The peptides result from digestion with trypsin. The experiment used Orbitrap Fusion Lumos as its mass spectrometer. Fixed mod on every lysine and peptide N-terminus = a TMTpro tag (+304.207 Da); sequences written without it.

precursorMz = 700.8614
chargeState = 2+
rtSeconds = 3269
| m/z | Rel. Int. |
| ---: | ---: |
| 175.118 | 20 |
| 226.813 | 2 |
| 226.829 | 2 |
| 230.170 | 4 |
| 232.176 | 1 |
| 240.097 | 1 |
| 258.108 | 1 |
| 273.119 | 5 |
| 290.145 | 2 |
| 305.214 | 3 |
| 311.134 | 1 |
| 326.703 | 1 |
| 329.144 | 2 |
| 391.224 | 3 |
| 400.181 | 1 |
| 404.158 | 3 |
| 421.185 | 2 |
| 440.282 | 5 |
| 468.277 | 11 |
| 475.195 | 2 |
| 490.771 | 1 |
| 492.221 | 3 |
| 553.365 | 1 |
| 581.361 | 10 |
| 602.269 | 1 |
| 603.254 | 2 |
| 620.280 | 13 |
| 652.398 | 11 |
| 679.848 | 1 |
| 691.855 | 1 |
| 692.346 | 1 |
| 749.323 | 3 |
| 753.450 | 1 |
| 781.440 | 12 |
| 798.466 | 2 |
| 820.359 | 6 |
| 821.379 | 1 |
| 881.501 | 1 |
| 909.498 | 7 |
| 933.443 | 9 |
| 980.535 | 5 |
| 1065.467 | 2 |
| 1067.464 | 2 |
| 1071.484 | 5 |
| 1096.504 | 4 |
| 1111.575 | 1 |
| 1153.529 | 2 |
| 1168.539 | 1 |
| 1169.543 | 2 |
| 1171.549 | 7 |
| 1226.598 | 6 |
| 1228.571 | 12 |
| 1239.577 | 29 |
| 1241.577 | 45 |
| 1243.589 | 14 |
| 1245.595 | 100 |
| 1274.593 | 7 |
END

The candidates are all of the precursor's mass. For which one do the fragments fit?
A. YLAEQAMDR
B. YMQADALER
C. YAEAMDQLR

The answer is A. b and y ions matched: 16 for A, 4 for B and 4 for C.

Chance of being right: 99%
Fragment matches:
175.118: y1
273.119: y2-NH3
290.145: y2
305.214: tag ion
311.134: internal-AEQ-H2O
329.144: internal-AEQ
400.181: internal-AEQA
404.158: y3-NH3
421.185: y3
440.282: a1
468.277: b1
475.195: y4-NH3
492.221: y4
553.365: a2
581.361: b2
602.269: y5-H2O
603.254: y5-NH3
620.280: y5
652.398: b3
691.855: prec-H2O++
692.346: prec-NH3++
749.323: y6
753.450: a4
781.440: b4
820.359: y7
881.501: a5
909.498: b5
933.443: y8
980.535: b6
1111.575: b7
1226.598: b8